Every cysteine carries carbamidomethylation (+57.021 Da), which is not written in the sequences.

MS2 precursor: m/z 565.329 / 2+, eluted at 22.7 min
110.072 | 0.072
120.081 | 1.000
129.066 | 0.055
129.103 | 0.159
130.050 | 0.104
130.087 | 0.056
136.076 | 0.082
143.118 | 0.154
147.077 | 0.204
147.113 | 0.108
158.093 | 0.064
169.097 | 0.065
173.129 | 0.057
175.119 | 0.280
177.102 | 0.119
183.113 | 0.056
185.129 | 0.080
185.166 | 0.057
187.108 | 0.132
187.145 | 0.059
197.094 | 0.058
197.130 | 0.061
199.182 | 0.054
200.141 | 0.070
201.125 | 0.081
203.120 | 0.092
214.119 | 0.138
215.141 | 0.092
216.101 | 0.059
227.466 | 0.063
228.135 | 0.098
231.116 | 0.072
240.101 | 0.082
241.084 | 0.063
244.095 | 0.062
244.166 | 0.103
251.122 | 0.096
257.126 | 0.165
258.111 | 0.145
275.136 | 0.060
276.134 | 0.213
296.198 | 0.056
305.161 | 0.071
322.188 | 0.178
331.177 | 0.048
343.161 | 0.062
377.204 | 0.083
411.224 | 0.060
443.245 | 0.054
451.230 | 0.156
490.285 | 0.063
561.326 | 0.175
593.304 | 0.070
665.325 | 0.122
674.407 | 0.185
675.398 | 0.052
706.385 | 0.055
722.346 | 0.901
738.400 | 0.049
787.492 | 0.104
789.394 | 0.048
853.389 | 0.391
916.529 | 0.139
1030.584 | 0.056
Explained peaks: y1 +K 147.113, y3 +TE 377.204, y4 +L 490.285, y5 +A 561.326, y6 +L 674.407, y7 +L 787.492, y8 +E 916.529, y9 +N 1030.584, b2 +VN 214.119, b3 +E 343.161, y1-H2O 129.103, y1-NH3 130.087, b2-NH3 197.094
Peptide matches:
  VNELLALTEK: 0.99
Theoretical neutral mass: 1128.6390 Da; Bonds covered: 8 of 9; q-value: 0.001; Measured neutral mass: 1128.643 Da; Residues whose order the peaks leave open: T8-E9

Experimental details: Peptides were generated by digestion with trypsin. MS instrument: Q Exactive HF | fragmentation: HCD.